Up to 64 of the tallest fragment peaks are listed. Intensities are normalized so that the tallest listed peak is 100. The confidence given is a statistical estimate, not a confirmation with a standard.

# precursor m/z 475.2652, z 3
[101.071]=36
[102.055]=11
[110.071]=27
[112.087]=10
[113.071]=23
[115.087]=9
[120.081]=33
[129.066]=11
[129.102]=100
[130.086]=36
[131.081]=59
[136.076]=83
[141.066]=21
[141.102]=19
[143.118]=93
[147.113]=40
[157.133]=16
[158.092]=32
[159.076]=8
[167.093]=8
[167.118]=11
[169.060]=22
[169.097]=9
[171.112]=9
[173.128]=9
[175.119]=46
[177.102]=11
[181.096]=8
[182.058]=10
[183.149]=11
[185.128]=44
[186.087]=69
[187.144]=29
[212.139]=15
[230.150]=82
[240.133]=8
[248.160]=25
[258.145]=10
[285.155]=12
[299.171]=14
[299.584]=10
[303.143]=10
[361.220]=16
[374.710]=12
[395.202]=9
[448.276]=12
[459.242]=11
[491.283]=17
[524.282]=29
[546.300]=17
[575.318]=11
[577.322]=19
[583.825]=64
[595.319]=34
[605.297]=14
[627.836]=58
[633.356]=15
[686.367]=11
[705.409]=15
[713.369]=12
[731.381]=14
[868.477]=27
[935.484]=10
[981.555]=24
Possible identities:
  (cam)-TVGQLYKESLTK | 0.85
Mods: carbamidomethylation on the N-terminus; Molecular formula: C63H106N16O21; Theoretical neutral mass: 1422.7718 Da; Explained intensity: 47%; Bonds covered: 9 of 11; Source protein: Myosin-10 (Myh10, Q61879); Residues: 652-663; Organism: Mus musculus; Precursor neutral mass: 1422.774 Da
Peaks accounted for:
129.10,y1-H2O
136.08,Imm-Y
230.15,a2
583.83,y10^2
131.08,a1
147.11,y1
101.07,Imm-Q
130.09,y1-NH3
868.48,y7
248.16,y2
981.56,y8
577.32,y5
546.30,y9-H2O^2
491.28,y8^2
633.36,y11^2
705.41,y6
299.17,int GQL
448.28,y4
285.16,int VGQ
575.32,y10-NH3^2
102.06,Imm-E
258.15,b2
240.13,b2-H2O
159.08,b1

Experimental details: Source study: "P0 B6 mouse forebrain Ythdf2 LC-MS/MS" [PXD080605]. Origin (species): Mus musculus. Sample conditions: strain: C57BL/6; material: forebrain; time: postnatal day 0; genotype: Mettl14 conditional knockout (Nestin-Cre); treatment: Ythdf2 antibody pull-down; extract: co-immunoprecipitation, in-gel digest. Enzyme: trypsin. Instrument: Q Exactive Plus, HCD.